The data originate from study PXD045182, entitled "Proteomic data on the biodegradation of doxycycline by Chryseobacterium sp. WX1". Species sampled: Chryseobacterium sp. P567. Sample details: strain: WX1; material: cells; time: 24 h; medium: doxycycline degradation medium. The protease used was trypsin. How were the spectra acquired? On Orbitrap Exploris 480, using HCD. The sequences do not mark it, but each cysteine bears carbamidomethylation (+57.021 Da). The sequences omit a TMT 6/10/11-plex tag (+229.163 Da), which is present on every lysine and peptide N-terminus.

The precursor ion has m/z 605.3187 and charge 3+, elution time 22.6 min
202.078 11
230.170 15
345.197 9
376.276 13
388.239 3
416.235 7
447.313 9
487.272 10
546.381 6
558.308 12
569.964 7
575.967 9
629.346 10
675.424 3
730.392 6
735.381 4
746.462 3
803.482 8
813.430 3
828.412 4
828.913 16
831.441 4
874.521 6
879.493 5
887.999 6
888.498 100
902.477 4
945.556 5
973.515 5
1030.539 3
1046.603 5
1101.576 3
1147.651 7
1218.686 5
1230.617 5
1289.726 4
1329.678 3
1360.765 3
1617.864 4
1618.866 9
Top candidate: DAAAATTAAGAEVAK with a potassium ion in place of a proton (+37.956 Da); the site is not settled
Est. probability: 90%
Precursor neutral mass: 1812.934 Da
Annotation:
202.078 11 none
230.170 15 tag ion
345.197 9 b1
376.276 13 y1
388.239 3 a2
416.235 7 b2
447.313 9 y2
487.272 10 b3
546.381 6 y3
558.308 12 b4
569.964 7 none
575.967 9 none
629.346 10 b5
675.424 3 none
730.392 6 b6
735.381 4 y14^2
746.462 3 none
803.482 8 none
813.430 3 b7-H2O
828.412 4 none
828.913 16 none
831.441 4 b7
874.521 6 none
879.493 5 none
887.999 6 none
888.498 100 none
902.477 4 b8
945.556 5 none
973.515 5 b9
1030.539 3 b10
1046.603 5 none
1101.576 3 b11
1147.651 7 none
1218.686 5 none
1230.617 5 none
1289.726 4 none
1329.678 3 none
1360.765 3 none
1617.864 4 none
1618.866 9 none